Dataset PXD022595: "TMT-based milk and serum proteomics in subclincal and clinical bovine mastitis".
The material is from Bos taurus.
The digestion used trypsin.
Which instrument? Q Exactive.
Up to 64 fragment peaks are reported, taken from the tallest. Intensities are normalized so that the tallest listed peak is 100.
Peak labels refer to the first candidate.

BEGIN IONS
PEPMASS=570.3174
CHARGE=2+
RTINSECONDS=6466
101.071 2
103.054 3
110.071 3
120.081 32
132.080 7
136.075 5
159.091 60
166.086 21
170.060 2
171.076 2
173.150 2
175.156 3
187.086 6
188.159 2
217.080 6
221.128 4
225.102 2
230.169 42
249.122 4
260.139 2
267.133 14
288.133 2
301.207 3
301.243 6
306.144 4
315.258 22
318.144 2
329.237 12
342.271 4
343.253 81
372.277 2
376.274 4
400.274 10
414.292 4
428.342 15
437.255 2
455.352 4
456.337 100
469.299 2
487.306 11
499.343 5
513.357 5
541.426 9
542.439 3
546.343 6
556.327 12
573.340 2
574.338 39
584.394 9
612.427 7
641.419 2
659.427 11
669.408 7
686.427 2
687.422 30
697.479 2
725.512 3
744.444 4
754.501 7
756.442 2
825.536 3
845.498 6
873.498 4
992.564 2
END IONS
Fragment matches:
166.086	y1 +F
267.133	y2 +T
329.237	b1 +[TMT6plex]-V
400.274	b2 +A
487.306	b3 +S
574.338	b4 +S
687.422	b5 +L
873.498	b6 +W
249.122	y2-H2O
469.299	b3-H2O
556.327	b4-H2O
669.408	b5-H2O
301.243	a1
372.277	a2
546.343	a4
659.427	a5
120.081	imm(F)
159.091	imm(W)
230.169	intact tag
Ranking:
1. [TMT6plex]-VASSLWTF	confident, 99%
Elemental formula: C52[13C]4H83N10[15N]O14
Bonds covered: 7 of 7
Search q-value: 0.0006
Measured neutral mass: 1138.620 Da
Termini: one end was not made by the enzyme
Residues whose order the peaks leave open: none